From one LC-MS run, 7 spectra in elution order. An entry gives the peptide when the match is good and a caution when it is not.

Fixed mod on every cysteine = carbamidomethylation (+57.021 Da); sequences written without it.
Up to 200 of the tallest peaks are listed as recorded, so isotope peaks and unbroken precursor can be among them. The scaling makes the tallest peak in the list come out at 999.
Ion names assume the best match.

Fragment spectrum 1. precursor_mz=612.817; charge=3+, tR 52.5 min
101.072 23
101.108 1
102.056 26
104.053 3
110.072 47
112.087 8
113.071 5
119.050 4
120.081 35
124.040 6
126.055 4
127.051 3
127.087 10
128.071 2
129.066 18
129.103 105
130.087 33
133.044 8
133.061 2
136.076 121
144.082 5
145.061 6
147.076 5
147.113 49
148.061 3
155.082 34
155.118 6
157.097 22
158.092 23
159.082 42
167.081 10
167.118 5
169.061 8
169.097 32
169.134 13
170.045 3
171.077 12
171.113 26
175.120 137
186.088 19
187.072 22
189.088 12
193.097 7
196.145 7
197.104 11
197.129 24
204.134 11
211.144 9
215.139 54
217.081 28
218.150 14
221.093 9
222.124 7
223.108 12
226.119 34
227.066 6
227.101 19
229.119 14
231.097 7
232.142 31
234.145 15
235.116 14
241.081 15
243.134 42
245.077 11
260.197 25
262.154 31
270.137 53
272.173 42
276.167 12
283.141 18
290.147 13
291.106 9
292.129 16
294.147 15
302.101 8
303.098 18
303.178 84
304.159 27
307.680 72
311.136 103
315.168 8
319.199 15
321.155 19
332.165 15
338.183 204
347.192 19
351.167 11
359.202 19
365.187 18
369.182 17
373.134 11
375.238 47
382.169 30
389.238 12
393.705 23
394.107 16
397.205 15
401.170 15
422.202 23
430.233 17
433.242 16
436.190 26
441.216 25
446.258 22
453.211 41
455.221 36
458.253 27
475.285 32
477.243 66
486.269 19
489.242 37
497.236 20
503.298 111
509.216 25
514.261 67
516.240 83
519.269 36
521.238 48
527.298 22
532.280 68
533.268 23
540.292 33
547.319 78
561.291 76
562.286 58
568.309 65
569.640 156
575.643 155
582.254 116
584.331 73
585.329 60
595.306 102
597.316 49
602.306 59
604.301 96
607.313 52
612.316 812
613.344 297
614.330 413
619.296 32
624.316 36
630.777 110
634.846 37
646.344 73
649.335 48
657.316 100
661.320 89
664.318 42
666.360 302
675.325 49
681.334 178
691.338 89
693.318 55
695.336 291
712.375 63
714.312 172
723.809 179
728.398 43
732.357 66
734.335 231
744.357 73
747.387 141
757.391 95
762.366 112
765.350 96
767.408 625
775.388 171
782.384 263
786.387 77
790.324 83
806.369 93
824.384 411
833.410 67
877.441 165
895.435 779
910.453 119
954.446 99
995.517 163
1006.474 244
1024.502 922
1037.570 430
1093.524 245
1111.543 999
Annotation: no ion series assigned
Assignment: no confident match
Some peaks fit a peptide that may have been co-isolated: ISEQTYQLSR (2+, m/z 612.82): 175.120: y1, 375.238: y3, 666.360: y5, 767.408: y6, 1024.502: y8, 1111.543: y9

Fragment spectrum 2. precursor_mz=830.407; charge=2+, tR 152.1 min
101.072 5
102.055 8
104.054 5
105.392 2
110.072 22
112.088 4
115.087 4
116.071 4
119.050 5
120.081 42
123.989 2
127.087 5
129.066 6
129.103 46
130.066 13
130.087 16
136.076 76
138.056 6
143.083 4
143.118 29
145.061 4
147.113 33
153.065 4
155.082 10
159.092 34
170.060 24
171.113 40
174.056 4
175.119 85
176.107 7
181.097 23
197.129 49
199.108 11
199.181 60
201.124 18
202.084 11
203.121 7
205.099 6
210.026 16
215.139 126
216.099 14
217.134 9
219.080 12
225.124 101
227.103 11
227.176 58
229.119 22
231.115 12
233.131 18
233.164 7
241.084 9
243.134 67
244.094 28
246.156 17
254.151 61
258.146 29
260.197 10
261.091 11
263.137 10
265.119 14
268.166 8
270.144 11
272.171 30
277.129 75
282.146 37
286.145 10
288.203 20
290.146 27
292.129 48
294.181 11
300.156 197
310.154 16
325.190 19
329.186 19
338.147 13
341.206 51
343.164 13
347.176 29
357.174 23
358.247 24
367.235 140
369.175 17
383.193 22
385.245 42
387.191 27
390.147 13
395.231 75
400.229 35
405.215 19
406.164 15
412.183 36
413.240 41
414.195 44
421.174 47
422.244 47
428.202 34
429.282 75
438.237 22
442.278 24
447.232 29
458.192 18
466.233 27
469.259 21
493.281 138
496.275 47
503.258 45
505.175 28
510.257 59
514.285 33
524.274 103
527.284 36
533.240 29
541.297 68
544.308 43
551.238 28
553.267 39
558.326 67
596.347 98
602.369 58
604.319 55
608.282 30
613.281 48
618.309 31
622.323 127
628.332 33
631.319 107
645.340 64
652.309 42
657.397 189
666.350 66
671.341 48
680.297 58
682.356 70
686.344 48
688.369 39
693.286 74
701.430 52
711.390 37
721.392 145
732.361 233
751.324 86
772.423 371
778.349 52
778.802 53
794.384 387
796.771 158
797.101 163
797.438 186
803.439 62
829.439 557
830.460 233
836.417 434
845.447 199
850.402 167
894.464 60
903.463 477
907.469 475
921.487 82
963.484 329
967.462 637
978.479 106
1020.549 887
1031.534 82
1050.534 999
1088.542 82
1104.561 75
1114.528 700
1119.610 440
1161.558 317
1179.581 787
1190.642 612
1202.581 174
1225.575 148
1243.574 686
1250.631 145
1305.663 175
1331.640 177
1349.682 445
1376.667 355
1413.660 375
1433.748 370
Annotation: no ion series assigned
Assignment: unknown
Some peaks fit a peptide that may have been co-isolated: LLENAVLLYQGAEAR (2+, m/z 830.46): 175.119: y1, 227.176: b2, 246.156: y2, 503.258: y5, 541.297: b5, 631.319: y6, 794.384: y7, 907.469: y8, 1020.549: y9, 1119.610: y10, 1433.748: y13

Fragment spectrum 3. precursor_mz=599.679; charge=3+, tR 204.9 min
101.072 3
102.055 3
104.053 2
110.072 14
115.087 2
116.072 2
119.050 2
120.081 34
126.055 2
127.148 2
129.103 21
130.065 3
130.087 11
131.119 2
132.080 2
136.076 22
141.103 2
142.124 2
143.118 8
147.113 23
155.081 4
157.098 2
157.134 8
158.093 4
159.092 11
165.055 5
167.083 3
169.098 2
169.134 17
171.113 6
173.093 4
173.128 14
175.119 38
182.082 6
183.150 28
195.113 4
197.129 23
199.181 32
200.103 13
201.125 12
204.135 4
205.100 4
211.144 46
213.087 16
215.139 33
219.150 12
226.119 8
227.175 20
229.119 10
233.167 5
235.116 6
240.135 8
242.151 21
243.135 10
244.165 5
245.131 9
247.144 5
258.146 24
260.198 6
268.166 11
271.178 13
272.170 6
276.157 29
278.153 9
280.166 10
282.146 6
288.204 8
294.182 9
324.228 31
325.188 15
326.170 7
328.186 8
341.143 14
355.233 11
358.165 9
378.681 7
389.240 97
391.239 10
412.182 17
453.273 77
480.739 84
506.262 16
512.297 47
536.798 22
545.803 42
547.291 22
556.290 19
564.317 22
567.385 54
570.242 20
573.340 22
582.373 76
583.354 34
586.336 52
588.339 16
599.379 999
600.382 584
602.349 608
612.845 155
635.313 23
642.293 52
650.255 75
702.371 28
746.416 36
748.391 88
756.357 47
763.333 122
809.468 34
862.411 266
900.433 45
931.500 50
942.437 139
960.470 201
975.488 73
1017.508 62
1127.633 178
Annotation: 1127.633: y10, 612.845: y11++, 931.500: y8, 120.081: imm(F), 199.181: a2, 276.157: y2, 258.146: y2-H2O, 147.113: y1, 564.317: y10++, 573.340: b5, 129.103: y1-H2O, 227.175: b2, 130.087: y1-NH3, 101.072: imm(Q), 102.055: imm(E), 130.065: y2-NH3++
Assignment: LLAQFPPVLEAVKDEK, probability 0.70

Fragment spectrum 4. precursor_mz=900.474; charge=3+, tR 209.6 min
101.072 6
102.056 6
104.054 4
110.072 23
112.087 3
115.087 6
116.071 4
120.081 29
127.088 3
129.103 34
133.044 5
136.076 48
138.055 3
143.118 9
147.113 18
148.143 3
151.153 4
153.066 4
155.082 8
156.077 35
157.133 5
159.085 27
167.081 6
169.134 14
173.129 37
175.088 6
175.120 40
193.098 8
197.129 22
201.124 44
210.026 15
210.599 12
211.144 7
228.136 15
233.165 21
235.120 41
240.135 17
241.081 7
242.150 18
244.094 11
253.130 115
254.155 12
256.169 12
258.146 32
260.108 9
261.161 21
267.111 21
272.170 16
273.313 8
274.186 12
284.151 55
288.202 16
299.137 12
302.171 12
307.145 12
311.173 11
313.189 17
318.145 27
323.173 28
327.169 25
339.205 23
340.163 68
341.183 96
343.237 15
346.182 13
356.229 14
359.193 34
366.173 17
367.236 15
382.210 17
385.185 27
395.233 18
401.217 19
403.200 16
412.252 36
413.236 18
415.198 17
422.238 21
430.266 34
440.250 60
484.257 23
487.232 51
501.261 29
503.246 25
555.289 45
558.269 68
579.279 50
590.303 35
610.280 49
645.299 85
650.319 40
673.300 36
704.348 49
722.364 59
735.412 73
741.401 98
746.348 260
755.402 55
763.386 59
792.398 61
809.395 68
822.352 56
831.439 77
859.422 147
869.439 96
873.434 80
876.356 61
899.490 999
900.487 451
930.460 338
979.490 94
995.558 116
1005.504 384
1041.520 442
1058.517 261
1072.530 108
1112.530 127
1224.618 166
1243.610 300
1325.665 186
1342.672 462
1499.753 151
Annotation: no ion series assigned
Assignment: unknown

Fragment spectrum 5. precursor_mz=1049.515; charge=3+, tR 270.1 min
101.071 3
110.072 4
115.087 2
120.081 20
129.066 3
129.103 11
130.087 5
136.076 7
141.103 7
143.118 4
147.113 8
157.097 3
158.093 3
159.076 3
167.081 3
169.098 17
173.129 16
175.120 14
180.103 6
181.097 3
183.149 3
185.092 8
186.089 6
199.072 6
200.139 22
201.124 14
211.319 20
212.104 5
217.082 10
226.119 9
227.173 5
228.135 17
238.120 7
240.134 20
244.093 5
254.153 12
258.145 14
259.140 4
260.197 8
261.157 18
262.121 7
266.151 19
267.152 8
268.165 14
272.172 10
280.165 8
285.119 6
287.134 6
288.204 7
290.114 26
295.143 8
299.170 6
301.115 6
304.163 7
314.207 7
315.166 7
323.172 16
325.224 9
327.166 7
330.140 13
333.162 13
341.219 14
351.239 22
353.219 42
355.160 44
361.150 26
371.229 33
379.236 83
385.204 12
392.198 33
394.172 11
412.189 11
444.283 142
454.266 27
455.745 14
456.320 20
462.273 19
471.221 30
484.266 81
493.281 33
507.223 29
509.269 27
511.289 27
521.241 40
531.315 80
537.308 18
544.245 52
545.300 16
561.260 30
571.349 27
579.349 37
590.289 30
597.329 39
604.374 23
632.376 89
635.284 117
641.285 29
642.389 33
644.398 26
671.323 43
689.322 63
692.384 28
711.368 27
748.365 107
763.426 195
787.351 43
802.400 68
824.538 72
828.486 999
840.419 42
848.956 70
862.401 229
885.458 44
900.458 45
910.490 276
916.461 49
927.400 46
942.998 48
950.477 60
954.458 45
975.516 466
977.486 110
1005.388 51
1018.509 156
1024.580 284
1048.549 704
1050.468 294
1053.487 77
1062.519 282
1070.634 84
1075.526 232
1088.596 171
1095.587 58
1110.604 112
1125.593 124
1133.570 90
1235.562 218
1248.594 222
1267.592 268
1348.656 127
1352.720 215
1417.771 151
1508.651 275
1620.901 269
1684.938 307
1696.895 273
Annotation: no ion series assigned
Assignment: none found
Some peaks fit a peptide that may have been co-isolated: TVPPALPGVMFLSGGQSEEDASLNLNEMNK (3+, m/z 1049.18): 147.113: y1, 201.124: b2, 261.157: y2, 392.198: y3, 521.241: y4, 579.349: b6, 635.284: y5, 748.365: y6, 1062.519: y9, 1110.604: b11, 1133.570: y10, 1248.594: y11

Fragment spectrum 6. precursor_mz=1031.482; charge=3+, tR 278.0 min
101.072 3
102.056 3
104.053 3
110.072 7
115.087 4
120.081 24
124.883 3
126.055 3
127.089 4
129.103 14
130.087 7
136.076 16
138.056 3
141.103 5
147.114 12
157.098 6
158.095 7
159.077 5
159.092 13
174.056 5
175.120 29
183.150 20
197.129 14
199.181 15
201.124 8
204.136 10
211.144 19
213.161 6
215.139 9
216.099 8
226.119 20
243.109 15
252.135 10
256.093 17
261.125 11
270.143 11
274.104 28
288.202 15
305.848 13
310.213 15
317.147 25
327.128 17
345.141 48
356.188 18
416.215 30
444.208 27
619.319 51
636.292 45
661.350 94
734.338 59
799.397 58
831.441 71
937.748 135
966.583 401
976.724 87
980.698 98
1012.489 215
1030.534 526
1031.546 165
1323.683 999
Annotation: no ion series assigned
Assignment: unidentified

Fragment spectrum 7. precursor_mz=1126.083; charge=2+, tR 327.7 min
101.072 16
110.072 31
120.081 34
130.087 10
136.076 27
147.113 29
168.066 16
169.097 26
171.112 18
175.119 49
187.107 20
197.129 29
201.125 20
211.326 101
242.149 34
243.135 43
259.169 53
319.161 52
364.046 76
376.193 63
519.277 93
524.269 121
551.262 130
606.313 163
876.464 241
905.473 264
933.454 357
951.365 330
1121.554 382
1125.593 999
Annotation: no ion series assigned
Assignment: no peptide assigned

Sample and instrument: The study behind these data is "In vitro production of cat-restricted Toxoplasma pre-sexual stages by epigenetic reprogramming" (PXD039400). Organisms in this study: Homo sapiens and Toxoplasma gondii RH. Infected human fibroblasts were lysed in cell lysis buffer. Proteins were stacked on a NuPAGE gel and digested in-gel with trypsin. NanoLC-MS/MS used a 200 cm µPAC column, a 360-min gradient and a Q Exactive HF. The sample: strain: RH AP2XII-1 mAID / AP2XI-2 mAID; material: infected human foreskin fibroblast cells; genotype: AP2XII-1 and AP2XI-2 conditional double knockdown (auxin-inducible degron); treatment: indole-3-acetic acid (AP2 depletion); time: 48 h; medium: DMEM with 10% fetal bovine serum. Proteolysis was carried out with trypsin. Spectra were acquired on Q Exactive HF.